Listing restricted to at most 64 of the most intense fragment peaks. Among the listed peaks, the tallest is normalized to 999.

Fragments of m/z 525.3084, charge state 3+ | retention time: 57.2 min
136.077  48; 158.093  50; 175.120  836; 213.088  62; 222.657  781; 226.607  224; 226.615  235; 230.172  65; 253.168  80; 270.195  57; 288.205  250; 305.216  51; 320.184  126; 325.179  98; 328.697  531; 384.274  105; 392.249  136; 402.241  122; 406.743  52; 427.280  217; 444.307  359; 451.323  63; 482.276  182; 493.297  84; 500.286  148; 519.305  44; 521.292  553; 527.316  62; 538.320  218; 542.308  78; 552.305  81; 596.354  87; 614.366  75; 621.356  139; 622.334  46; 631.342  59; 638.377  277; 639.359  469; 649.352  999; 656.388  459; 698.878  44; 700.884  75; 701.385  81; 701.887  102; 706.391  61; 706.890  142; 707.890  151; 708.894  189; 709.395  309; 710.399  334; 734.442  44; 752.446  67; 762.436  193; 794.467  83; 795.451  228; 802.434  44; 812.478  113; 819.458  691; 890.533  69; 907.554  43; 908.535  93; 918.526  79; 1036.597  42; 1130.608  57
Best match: [TMTpro]-SEQLGVPDLRR
Match probability: 99%
Alternatives: -
Mods: a TMTpro tag on the N-terminus
Elemental formula: C61[13C]7H117N19[15N]2O21
Theoretical neutral mass: 1572.8908 Da
Precursor error: +7.9 ppm
Share of listed intensity explained: 71%
Cleavages seen: 8 of 10
Observed mass: 1572.903 Da
Residues whose order the peaks leave open: P7-D8, L9-R10
Peak annotations: b3 = 649.352, y1 = 175.120, y3^2+ = 222.657, b5 = 819.458, b2 = 521.292, y5^2+ = 328.697, y5-17 = 639.359, y5 = 656.388, y3 = 444.307, y5-18 = 638.377, y7-17 = 795.451, y3-17 = 427.280, b4 = 762.436, int. PDLR = 482.276, a3 = 621.356, b1 = 392.249, y5-17^2+ = 320.184, y7 = 812.478, y8-17 = 908.535, a2 = 493.297, y7-18 = 794.467, b6 = 918.526, y4-17 = 542.308, a6 = 890.533, int. PD = 213.088, y9^2+ = 527.316, b3-18 = 631.342, int. LR = 270.195, b8 = 1130.608, y7^2+ = 406.743, whole tag = 305.216, y1-17 = 158.093, b5-17 = 802.434, precursor-18^3+ = 519.305, a4 = 734.442, y8-18 = 907.554, y9-17 = 1036.597

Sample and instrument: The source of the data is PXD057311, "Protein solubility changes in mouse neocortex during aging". The origin of the sample is Mus musculus. The study examines how protein solubility changes in mouse neocortex during aging, profiling the insoluble proteome (insolubilome) as a readout of proteostasis. Neocortex tissue fractions from mice of different ages were labelled with 18-plex TMT, pooled and fractionated, so every run contains all conditions. Sample details: run type: fraction series; material: neocortex; fraction: basic pH fraction 64. The proteins underwent trypsin digestion. MS/MS on Orbitrap Exploris 480, fragmentation by HCD.